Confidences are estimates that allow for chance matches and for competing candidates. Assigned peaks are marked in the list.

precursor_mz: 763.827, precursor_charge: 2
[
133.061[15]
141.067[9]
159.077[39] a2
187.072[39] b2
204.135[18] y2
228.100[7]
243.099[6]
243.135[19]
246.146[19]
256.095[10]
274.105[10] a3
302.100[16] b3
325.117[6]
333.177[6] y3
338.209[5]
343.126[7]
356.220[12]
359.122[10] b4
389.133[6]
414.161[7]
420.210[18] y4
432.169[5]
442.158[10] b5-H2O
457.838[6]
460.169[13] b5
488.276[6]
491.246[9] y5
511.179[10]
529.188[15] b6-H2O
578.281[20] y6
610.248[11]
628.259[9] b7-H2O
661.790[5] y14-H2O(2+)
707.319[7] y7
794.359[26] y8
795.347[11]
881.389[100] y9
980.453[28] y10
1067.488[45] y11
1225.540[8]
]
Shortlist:
  DAN(+0.98)GTSVSSESASEGK [99%]
Elemental formula: C58H95N17O31; Cleavages seen: 13 of 15; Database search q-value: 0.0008; Order not fixed by the main ion series: D1-A2, G15-K16

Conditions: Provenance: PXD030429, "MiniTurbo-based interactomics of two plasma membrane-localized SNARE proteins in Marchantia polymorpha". The sample comes from Marchantia polymorpha. Enzyme: trypsin. The measurements used Q Exactive as the mass spectrometer and HCD for fragmentation.